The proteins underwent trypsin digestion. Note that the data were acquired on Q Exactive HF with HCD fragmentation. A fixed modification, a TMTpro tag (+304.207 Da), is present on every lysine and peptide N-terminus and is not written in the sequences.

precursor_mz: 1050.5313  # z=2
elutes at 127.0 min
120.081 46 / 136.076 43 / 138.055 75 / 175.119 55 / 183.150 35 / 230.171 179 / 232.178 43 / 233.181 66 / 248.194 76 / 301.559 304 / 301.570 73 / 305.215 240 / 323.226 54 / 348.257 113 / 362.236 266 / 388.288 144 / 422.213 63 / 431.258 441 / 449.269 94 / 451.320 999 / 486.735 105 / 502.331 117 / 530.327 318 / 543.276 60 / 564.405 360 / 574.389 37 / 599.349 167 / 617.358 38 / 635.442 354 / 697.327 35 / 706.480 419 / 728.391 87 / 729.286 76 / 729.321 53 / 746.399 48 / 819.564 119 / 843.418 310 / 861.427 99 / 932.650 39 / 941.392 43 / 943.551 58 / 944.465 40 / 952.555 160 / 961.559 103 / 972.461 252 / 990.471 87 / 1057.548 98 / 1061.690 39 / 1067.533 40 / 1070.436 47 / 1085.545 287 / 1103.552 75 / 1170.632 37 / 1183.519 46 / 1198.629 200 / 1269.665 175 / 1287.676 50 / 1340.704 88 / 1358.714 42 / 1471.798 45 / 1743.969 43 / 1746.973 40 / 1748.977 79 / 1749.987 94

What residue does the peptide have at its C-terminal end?
K, lysine.

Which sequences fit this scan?
GS(ph)VS(ph)EDELIAAIK, 99%

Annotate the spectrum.
451.320: y1, 564.405: y2, 635.442: y3, 706.480: y4, 819.564: y5, 932.650: y6, 1061.690: y7, 362.236: b1, 431.258: b2-H3PO4, 530.327: b3-H3PO4, 697.327: b4-H3PO4, 941.392: b6-H3PO4, 1070.436: b7-H3PO4, 1183.519: b8-H3PO4, 305.215: cleaved tag

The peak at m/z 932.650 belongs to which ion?
At m/z 932.650 the ion is y6, which denotes the last 6 residues (LIAAIK), charge 1+.

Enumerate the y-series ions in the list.
y1, y2, y3, y4, y5, y6 and y7.

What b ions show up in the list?
b1.